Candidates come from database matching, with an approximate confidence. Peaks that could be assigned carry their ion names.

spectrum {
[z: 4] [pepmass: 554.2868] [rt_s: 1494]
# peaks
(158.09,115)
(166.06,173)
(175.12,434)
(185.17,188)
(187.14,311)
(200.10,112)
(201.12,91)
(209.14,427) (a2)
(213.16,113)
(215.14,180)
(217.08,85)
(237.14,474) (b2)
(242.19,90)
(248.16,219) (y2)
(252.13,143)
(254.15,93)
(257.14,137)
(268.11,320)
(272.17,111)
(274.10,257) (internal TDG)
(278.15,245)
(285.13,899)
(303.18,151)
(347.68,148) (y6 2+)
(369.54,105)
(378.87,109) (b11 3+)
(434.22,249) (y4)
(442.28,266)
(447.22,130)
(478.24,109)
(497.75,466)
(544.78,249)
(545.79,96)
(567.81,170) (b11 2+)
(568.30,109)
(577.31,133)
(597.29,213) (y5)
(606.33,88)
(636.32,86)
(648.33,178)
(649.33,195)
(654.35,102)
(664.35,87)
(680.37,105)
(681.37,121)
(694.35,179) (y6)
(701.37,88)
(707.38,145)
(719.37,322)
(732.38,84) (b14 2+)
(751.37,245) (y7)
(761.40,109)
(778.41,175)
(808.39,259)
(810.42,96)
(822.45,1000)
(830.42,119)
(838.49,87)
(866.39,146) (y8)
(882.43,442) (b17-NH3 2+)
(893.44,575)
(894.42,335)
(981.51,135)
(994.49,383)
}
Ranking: {"HVTSGKDGRPVITDGPYGETK": "probable"}
Modifications: none; Formula: C95H152N28O33; Theoretical neutral mass: 2213.1077 Da; Error: +4.7 ppm; Backbone bonds with an ion: 8 of 20; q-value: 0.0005; Stretches of unproven order: H1-V2, T3-V11, I12-T13, G18-E19, T20-K21

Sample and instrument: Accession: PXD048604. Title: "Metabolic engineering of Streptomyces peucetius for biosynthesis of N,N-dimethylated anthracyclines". Taxonomy: Streptomyces peucetius subsp. caesius. The protein sample was treated with trypsin for digestion. Instrument used: Q Exactive HF. Fragmentation used: HCD.